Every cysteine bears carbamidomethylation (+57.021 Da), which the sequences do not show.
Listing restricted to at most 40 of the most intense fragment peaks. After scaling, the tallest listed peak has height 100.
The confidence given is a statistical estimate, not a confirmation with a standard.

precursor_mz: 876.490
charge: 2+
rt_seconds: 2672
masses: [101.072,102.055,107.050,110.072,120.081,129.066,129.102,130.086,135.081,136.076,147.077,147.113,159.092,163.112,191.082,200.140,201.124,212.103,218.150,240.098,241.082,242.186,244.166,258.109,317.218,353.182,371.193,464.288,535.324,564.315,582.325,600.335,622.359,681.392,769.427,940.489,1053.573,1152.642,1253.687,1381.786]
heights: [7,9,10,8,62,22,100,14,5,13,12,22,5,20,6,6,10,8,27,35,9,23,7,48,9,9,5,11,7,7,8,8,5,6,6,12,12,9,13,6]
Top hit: EQLKTVLGNFSAFVAK 99%
Elemental formula: C81H130N20O23; Explained intensity: 80%; Backbone bonds with an ion: 13 of 15; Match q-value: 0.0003; Residues whose order the peaks leave open: E1-Q2, G8-N9
Peak assignments:
mz,ion
101.072,immonium Q
102.055,a1+
120.081,immonium F
129.102,y1-H2O+
130.086,y1-NH3+
147.113,y1+
200.140,y2-H2O+
201.124,y2-NH3+
218.150,y2+
240.098,b2-H2O+
241.082,b2-NH3+
242.186,int LK
258.109,b2+
317.218,y3+
353.182,b3-H2O+
371.193,b3+
464.288,y4+
535.324,y5+
582.325,b5-H2O+
600.335,b5+
622.359,y6+
681.392,b6-H2O+
769.427,y7+
940.489,y9+
1053.573,y10+
1152.642,y11+
1253.687,y12+
1381.786,y13+

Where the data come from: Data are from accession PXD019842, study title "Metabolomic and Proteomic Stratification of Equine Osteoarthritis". The sample is from Equus caballus. Recorded for this sample: material: synovial fluid; extract: native (no depletion). The peptides come from proteins digested with trypsin. Instrument: Q Exactive.